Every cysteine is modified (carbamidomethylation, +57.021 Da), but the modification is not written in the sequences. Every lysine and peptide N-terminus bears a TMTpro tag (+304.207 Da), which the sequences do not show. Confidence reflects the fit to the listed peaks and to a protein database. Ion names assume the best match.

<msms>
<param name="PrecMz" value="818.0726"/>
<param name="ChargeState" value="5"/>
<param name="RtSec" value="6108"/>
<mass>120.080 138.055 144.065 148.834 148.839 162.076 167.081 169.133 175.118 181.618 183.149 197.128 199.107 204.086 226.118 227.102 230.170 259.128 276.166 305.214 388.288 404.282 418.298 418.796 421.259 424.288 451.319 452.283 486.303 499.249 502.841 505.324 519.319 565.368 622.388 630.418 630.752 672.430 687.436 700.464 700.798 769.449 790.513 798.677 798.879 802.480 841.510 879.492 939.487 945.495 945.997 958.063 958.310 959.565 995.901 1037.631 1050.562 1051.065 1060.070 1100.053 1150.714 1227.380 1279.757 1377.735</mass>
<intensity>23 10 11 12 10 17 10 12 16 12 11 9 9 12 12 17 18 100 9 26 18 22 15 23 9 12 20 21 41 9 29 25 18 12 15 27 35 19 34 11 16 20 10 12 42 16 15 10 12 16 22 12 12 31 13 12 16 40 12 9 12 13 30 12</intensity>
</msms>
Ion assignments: y1 +R = 175.118; y2 +T = 276.166; y4 +PI = 486.303; b1 +V = 404.282; b2^2 +K = 418.796; b4^2 +PA = 502.841; b7^2 +PLE = 672.430; b9^3 +IK = 630.418; b11^3 +PL = 700.464; y16-H3PO4^2 = 945.495; y18-H3PO4^2 = 1050.562; intact tag = 305.214; b9^3 M+1 = 630.752; b11^3 M+1 = 700.798; y16-H3PO4^2 M+1 = 945.997
Call: VKPAPLEIKPLPEWEELQAPVRS[Phospho]PITR
Confidence in the match: highly likely, 90%
Modifications: phosphorylation on S23 | Elemental formula: C167[13C]21H309N40[15N]6O51P | Monoisotopic mass: 4085.3264 Da | Intensity explained: 28% | Bonds covered: 9 of 26 | Organism: Homo sapiens | Residues whose order the peaks leave open: P3-A4, P5-E7, I8-K9, P10-L11, P12-S23, P24-I25

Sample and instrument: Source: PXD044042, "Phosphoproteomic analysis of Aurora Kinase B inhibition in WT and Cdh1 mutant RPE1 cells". The analysed material came from Homo sapiens. Recorded for this sample: strain: RPE1; material: cells; tmt mix: wild type and Cdh1 mutant, barasertib and untreated. Protein digestion was performed with trypsin. Instrument = Orbitrap Eclipse; fragmentation = HCD.